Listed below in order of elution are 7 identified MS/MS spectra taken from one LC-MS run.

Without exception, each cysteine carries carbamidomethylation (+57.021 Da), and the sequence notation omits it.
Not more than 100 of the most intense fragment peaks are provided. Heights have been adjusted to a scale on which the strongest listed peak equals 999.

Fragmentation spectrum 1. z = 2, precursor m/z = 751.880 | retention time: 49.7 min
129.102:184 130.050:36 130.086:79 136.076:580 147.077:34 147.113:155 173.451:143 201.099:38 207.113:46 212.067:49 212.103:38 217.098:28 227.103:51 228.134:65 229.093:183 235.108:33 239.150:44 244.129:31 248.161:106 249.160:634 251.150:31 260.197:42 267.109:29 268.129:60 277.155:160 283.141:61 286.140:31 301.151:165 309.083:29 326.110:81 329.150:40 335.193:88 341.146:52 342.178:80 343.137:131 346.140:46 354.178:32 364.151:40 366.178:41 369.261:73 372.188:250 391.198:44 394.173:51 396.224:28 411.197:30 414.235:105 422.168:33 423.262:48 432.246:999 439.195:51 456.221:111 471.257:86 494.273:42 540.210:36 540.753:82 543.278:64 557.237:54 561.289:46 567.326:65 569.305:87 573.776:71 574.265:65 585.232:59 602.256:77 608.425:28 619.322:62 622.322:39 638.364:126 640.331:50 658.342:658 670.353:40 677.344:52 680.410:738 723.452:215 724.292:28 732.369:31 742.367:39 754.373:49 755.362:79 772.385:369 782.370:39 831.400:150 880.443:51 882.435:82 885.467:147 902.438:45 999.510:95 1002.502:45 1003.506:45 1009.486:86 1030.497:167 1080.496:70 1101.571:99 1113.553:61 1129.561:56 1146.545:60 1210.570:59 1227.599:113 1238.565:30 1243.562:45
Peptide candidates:
#1 KDIHEVNEDYLK - probable, 90%
Peak labels: {"136.076": "imm. Y", "129.102": "y1-H2O+", "147.113": "y1+", "1009.486": "y8+", "540.753": "b9++", "130.086": "y1-NH3+", "573.776": "y9++", "1080.496": "b9+", "1146.545": "y9+", "880.443": "y7+", "227.103": "b2-NH3+", "423.262": "y3+", "1243.562": "b10+", "494.273": "b4+", "260.197": "y2+", "244.129": "b2+"}
Probably mixed in: YINNNINPEPSTK (2+, m/z 752.38): y2+ 248.161, b2+ 277.155, y3+ 335.193, b3+ 391.198, y4+ 432.246, y5+ 561.289, y6+ 658.342, b6+ 732.369, y7+ 772.385, y8+ 885.467, y9+ 999.510, y10+ 1113.553, y11+ 1227.599

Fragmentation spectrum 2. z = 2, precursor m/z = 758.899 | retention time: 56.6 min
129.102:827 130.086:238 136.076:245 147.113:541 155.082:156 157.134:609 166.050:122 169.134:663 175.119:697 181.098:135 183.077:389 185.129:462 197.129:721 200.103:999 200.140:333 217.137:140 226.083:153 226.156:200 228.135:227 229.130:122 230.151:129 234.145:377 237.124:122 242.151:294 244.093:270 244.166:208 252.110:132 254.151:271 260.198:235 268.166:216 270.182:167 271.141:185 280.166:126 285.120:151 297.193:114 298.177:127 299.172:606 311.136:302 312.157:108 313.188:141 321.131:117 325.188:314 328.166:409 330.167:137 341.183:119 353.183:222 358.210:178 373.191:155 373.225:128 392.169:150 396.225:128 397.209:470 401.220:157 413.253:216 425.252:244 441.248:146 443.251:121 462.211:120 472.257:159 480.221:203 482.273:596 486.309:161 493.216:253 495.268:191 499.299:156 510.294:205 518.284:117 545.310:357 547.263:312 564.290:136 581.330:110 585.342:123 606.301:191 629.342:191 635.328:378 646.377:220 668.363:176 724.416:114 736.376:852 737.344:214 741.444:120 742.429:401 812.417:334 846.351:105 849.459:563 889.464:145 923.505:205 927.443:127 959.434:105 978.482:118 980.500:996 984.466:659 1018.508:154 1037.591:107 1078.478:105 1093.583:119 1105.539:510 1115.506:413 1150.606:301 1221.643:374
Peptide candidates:
#1 ALNLSENEKEELK - probable, 90%
Peak labels: {"129.102": "y1-H2O+", "157.134": "a2+", "299.172": "b3+", "147.113": "y1+", "1105.539": "y9+", "185.129": "b2+", "130.086": "y1-NH3+", "260.198": "y2+", "646.377": "y5+", "1018.508": "y8+", "889.464": "y7+", "518.284": "y4+"}

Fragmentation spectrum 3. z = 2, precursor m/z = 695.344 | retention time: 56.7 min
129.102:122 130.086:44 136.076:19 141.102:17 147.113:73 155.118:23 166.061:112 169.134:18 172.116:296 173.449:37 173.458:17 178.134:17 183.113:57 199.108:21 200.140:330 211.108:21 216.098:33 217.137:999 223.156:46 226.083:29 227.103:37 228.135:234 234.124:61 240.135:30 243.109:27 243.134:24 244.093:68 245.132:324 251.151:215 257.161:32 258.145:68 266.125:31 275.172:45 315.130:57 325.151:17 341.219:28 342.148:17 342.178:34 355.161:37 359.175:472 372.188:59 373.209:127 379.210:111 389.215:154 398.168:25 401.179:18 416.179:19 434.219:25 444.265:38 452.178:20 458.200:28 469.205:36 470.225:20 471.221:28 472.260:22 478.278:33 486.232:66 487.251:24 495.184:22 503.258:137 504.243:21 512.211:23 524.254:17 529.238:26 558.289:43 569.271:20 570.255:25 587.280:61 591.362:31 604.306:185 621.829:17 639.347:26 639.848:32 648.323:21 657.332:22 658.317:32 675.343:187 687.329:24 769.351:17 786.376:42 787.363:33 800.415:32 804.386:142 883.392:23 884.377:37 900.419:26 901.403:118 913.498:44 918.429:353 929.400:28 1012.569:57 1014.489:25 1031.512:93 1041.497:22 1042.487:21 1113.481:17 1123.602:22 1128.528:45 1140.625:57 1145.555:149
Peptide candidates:
#1 MININEATNNQK - confident, 99%
Peak labels: {"217.137": "a2+", "359.175": "b3+", "918.429": "y8+", "200.140": "int(IN-CO)", "245.132": "b2+", "228.135": "int(IN)", "675.343": "y6+", "604.306": "y5+", "389.215": "y3+", "1145.555": "y10+", "804.386": "y7+", "503.258": "y4+", "129.102": "y1-H2O+", "901.403": "y8-NH3+", "1031.512": "y9+", "147.113": "y1+", "244.093": "int(NE)", "258.145": "y2-NH3+", "486.232": "y4-NH3+", "587.280": "y5-NH3+", "372.188": "y3-NH3+", "315.130": "int(NEA)", "1128.528": "y10-NH3+", "275.172": "y2+", "130.086": "y1-NH3+", "786.376": "b7+", "444.265": "a4+", "342.178": "int(NIN)", "216.098": "int(TN)", "787.363": "y7-NH3+", "658.317": "y6-NH3+", "257.161": "y2-H2O+", "226.083": "int(NE-H2O)", "471.221": "int(NINE)", "341.219": "int(INI)", "458.200": "int(TNNQ)", "243.109": "int(NQ)", "900.419": "y8-H2O+", "1014.489": "y9-NH3+", "657.332": "y6-H2O+", "472.260": "b4+", "569.271": "b5-NH3+", "416.179": "int(NEAT)", "401.179": "int(ATNN)", "342.148": "b3-NH3+", "769.351": "b7-NH3+"}

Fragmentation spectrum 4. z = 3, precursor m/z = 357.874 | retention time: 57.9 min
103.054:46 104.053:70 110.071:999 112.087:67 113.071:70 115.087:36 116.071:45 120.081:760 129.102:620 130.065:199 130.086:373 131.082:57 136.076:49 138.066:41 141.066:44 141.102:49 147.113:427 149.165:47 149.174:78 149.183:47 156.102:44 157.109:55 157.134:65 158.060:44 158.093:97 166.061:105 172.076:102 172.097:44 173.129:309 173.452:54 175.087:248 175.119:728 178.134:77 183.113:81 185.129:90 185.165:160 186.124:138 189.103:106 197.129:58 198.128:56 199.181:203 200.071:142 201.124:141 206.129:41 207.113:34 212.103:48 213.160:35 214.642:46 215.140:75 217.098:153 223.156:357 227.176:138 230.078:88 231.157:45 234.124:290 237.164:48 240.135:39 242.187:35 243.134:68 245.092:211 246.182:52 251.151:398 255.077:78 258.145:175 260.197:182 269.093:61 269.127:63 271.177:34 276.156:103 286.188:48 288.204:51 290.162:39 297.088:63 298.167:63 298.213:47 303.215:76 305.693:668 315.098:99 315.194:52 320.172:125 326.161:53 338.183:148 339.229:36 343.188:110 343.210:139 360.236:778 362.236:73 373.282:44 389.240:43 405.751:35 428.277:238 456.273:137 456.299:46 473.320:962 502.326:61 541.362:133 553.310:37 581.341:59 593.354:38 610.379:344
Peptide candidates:
#1 NFSLHLGKR - confident, 99%
Peak labels: {"110.071": "imm. H", "473.320": "y4+", "360.236": "y3+", "120.081": "imm. F", "175.119": "y1+", "305.693": "y5++", "251.151": "int(LH)", "223.156": "int(LH-CO)", "610.379": "y5+", "173.129": "int(SL-CO)", "234.124": "a2+", "245.092": "b2-NH3+", "338.183": "int(SLH)", "201.124": "int(SL)", "343.210": "y3-NH3+", "186.124": "int(GK)", "320.172": "int(SLH-H2O)", "158.093": "y1-NH3+", "183.113": "int(SL-H2O)", "303.215": "y2+", "362.236": "y6++", "112.087": "imm. R-NH3", "157.109": "y1-H2O+", "286.188": "y2-NH3+", "237.164": "y4++", "593.354": "y5-NH3+", "405.751": "y7++"}

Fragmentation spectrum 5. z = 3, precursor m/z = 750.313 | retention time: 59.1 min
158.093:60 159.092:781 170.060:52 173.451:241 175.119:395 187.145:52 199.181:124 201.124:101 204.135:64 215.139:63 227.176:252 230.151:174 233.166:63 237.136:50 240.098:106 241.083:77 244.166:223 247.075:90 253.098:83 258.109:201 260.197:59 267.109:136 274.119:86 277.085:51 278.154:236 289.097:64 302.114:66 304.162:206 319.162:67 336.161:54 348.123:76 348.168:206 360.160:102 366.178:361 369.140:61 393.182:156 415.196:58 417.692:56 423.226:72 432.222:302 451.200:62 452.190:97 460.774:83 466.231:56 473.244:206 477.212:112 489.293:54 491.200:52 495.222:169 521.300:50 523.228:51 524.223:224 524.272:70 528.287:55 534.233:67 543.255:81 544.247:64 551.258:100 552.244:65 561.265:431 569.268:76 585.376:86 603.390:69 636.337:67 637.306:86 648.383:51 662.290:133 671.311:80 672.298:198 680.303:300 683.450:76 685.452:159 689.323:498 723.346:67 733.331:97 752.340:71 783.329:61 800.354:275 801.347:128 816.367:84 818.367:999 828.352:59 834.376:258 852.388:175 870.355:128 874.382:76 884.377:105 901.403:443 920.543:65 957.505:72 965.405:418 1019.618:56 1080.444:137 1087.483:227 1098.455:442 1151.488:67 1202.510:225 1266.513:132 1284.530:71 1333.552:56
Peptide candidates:
#1 EVHEGQATMDWM[Oxidation]EQEQER - confident, 99%
Peak labels: {"818.367": "y6+", "159.092": "imm. W", "689.323": "y5+", "901.403": "y7-CH4SO+", "1098.455": "b10+", "561.265": "y4+", "965.405": "y7+", "175.119": "y1+", "366.178": "b3+", "432.222": "y3+", "680.303": "b6+", "800.354": "y6-H2O+", "834.376": "b8-H2O+", "1087.483": "y8-CH4SO+", "1202.510": "y9-CH4SO+", "304.162": "y2+", "348.168": "b3-H2O+", "258.109": "int(EQ)", "672.298": "y5-NH3+", "852.388": "b8+", "495.222": "b4+", "1080.444": "b10-H2O+", "267.109": "int(HE)", "662.290": "b6-H2O+", "1266.513": "y9+", "801.347": "y6-NH3+", "477.212": "b4-H2O+", "240.098": "int(EQ-H2O)", "201.124": "a2+", "733.331": "b7-H2O+", "452.190": "int(HEGQ)", "247.075": "int(MD)", "274.119": "int(DW-CO)", "543.255": "y4-H2O+", "671.311": "y5-H2O+", "348.123": "int(TMD)", "1284.530": "b11+", "1151.488": "y8+", "534.233": "b5-H2O+", "302.114": "int(DW)", "552.244": "b5+", "158.093": "y1-NH3+", "415.196": "y3-NH3+", "1333.552": "y10-CH4SO+", "417.692": "b8-H2O++", "336.161": "y5-H2O++", "277.085": "int(M[Oxidation]E)", "237.136": "int(VH)"}

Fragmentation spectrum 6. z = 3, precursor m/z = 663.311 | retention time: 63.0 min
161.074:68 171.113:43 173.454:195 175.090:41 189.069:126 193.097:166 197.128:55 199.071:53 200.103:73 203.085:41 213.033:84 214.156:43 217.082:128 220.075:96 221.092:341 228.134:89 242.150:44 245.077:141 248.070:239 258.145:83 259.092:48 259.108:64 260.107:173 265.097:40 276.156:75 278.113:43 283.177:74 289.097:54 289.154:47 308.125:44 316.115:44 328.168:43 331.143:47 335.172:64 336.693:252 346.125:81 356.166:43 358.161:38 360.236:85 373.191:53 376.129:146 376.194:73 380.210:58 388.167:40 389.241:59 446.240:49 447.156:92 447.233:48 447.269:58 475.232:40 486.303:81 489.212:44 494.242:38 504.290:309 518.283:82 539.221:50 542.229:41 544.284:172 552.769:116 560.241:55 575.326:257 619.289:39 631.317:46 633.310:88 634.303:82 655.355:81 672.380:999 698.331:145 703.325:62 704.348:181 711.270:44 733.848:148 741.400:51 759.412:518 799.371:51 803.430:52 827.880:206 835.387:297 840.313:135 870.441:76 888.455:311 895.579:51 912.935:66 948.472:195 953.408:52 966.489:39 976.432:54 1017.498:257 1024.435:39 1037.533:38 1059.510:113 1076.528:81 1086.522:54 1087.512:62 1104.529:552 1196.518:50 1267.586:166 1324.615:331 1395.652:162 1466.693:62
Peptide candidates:
#1 YGIGMAAGYSEESPAGSGRK - confident, 99%
Peak labels: {"672.380": "y7+", "1104.529": "y11+", "759.412": "y8+", "221.092": "b2+", "1324.615": "y13+", "888.455": "y9+", "504.290": "y5+", "1017.498": "y10+", "575.326": "y6+", "336.693": "y7++", "827.880": "y17++", "260.107": "int(GMA)", "1267.586": "y12+", "193.097": "a2+", "1395.652": "y14+", "733.848": "y15++", "698.331": "y14++", "217.082": "int(SE)", "189.069": "int(GM)", "552.769": "y11++", "228.134": "int(GIG)", "360.236": "y3+", "634.303": "y12++", "655.355": "y7-NH3+", "346.125": "int(SEE)", "870.441": "y9-H2O+", "200.103": "int(AAG)", "161.074": "int(GM-CO)", "912.935": "y19++", "703.325": "b8-H2O+", "1087.512": "y11-NH3+", "1466.693": "y15+", "380.210": "y8++", "447.269": "y4+", "1086.522": "y11-H2O+", "373.191": "b4-H2O+", "199.071": "int(SE-H2O)", "799.371": "y16++", "741.400": "y8-H2O+", "259.092": "int(EE)", "331.143": "int(GMAA)", "308.125": "int(GYS)", "171.113": "int(GI)", "175.090": "int(MA-CO)", "203.085": "int(MA)"}
Probably mixed in: SCQLMADEIEK (2+, m/z 662.30): b2+ 248.070, y2+ 276.156, b3+ 376.129, y3+ 389.241, b4+ 489.212, y4+ 518.283, y5+ 633.310, y6+ 704.348, y7+ 835.387, y8+ 948.472, y9+ 1076.528

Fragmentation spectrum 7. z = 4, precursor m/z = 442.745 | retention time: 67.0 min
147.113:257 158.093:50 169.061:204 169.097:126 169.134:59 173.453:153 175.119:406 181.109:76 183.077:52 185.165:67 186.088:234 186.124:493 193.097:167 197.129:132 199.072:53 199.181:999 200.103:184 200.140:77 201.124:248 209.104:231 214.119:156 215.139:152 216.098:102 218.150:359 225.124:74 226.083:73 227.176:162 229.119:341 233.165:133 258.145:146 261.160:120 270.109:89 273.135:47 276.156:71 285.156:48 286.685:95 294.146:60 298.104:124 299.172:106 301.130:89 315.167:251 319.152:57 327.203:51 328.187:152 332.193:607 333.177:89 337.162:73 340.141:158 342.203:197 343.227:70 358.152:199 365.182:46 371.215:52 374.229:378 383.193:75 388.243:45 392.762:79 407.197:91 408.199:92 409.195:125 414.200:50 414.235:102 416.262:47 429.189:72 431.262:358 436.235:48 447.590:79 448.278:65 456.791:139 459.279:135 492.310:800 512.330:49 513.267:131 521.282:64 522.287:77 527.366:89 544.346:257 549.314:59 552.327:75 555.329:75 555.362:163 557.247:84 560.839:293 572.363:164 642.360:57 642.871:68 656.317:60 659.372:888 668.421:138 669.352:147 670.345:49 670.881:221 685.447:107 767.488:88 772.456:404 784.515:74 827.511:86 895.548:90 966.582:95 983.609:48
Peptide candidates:
#1 ANELGYHAQVILAGRR - confident, 99%
Peak labels: {"492.310": "y9++", "175.119": "y1+", "374.229": "y10+++", "560.839": "y10++", "186.088": "b2+", "670.881": "y12++", "169.061": "b2-NH3+", "358.152": "int(GYH)", "572.363": "y5+", "456.791": "y8++", "668.421": "y6-NH3+", "459.279": "y4+", "298.104": "b3-NH3+", "685.447": "y6+", "299.172": "int(AQV)", "286.685": "y5++", "966.582": "y9-NH3+", "895.548": "y8-NH3+", "767.488": "y7-NH3+", "447.590": "y12+++", "392.762": "y7++", "552.327": "y10-NH3++", "784.515": "y7+", "337.162": "int(HAQ)", "429.189": "int(GYHA)", "343.227": "y6++", "448.278": "y8-NH3++", "371.215": "y3-NH3+", "414.200": "int(NELG)", "158.093": "a2+", "983.609": "y9+", "388.243": "y3+"}

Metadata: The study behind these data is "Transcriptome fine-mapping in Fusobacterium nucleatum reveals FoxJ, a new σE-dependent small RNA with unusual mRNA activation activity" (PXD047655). The sample material stems from Fusobacterium nucleatum subsp. nucleatum ATCC 23726. The peptides result from digestion with trypsin. Instrument used: Orbitrap Fusion. Fragmentation used: HCD.